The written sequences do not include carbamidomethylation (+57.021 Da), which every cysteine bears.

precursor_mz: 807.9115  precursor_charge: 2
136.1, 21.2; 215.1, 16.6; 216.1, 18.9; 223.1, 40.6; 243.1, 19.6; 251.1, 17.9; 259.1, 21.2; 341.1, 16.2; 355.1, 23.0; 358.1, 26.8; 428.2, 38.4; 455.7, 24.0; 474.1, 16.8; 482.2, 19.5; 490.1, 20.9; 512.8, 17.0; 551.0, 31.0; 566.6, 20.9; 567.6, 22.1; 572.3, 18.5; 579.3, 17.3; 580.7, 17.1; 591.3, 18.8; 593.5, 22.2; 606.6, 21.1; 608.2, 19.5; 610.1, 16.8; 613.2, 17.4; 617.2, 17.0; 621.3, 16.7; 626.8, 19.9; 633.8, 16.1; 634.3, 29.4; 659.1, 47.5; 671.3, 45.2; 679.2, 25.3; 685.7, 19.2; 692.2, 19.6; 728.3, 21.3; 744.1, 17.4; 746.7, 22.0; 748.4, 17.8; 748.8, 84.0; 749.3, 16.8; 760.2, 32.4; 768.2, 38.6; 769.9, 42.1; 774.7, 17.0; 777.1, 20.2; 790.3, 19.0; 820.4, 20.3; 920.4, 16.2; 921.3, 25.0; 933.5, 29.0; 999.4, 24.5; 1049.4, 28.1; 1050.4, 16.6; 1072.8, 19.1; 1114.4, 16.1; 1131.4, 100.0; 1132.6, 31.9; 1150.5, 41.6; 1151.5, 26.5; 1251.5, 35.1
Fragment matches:
215.1	a2
243.1	b2
679.2	y5
790.3	b7-NH3 or y6-H2O
921.3	y7
1114.4	y9-NH3
1131.4	y9
1132.6	y9 isotope
Candidate: EILQPILESECQR (0.90)
Elemental formula: C68H115N19O24S
Calculated mass: 1613.8083 Da
Error: +0.1 ppm
Backbone bonds with an ion: 4 of 12
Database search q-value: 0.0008
Observed mass: 1613.808 Da
Order taken from the database: E1-I2, L3-Q4, P5-I6, L7-E8, S9-R13

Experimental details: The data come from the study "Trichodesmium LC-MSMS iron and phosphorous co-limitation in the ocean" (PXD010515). The sample was taken from Trichodesmium erythraeum IMS101. Conditions of this sample: strain: IMS101. Protease for the digest: trypsin. Note that the instrument was Orbitrap Fusion. Low-resolution MS/MS; allow 0.5 m/z on fragment masses.